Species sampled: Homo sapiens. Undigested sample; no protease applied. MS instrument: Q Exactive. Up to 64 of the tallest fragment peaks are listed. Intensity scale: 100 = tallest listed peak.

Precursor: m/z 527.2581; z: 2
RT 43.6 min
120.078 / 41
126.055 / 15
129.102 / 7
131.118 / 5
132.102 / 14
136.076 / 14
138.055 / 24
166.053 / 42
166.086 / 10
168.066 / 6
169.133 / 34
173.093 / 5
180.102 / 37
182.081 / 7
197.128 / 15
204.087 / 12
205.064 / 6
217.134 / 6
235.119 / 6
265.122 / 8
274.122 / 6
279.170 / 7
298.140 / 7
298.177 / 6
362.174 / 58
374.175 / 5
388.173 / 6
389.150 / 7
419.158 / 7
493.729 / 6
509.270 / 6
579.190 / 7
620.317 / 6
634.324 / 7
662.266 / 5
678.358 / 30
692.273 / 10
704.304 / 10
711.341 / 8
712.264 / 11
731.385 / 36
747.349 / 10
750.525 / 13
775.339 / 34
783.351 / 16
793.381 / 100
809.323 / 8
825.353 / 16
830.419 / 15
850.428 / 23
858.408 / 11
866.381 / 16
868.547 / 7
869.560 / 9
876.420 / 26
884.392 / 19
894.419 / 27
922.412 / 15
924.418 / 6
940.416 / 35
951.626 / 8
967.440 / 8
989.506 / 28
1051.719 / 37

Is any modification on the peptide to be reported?
Yes, specifically oxidation on M2.

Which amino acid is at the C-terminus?
It is leucine or isoleucine (L/I).

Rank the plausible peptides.
LM(ox)DGRDAFL (confidence 0.99)

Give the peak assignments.
ion	m/z
y(1)	132.102
y(2)	279.170
y(6)	678.358
y(7)	793.381
y(8)	940.416
b(6)	704.304
b(7)	775.339
b(7)²⁺	388.173
b(8)	922.412
y(8)-CH4SO	876.420
b(2)-CH4SO	197.128
b(7)-CH4SO	711.341
b(8)-CH4SO	858.408
a(7)	747.349
immonium F	120.078